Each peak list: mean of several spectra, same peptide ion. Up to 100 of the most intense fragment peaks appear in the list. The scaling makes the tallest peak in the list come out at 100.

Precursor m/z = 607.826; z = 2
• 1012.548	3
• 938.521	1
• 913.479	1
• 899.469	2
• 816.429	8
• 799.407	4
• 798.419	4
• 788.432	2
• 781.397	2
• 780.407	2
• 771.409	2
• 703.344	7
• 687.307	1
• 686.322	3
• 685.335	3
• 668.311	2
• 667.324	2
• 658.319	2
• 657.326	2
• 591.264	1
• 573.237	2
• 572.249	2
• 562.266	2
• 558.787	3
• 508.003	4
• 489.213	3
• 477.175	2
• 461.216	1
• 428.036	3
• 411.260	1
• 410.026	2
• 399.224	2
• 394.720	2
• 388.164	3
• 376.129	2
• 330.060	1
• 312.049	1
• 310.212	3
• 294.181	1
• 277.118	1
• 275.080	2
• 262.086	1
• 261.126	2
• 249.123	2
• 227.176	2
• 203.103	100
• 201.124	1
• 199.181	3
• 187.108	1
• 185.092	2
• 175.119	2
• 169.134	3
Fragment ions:
203.103: y(2)
399.224: y(4)
227.176: b(2)
703.344: b(6)
816.429: b(7)
913.479: b(8)
1012.548: b(9)
185.092: y(2)-18
310.212: b(3)-18
411.260: b(4)-18
685.335: b(6)-18
686.322: b(6)-17
798.419: b(7)-18
799.407: b(7)-17
199.181: a(2)
788.432: a(7)
262.086: internal TC[Carbamidomethyl]
275.080: internal C[Carbamidomethyl]N
294.181: internal PVP
376.129: internal TC[Carbamidomethyl]N
388.164: internal C[Carbamidomethyl]NI
477.175: internal TTC[Carbamidomethyl]N
489.213: internal TC[Carbamidomethyl]NI
Best match: LLTTC[Carbamidomethyl]NIPVPS
Probability: 0.99
Other possibilities: nothing close
Mods: carbamidomethylation on C5; Theoretical neutral mass: 1213.6377 Da; Cleavages seen: 5 of 10; From protein: Phosphoglycerate kinase (pgk, P0A799); Taxon: Escherichia coli

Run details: Material from Escherichia coli was analysed. Peptides were fragmented with HCD.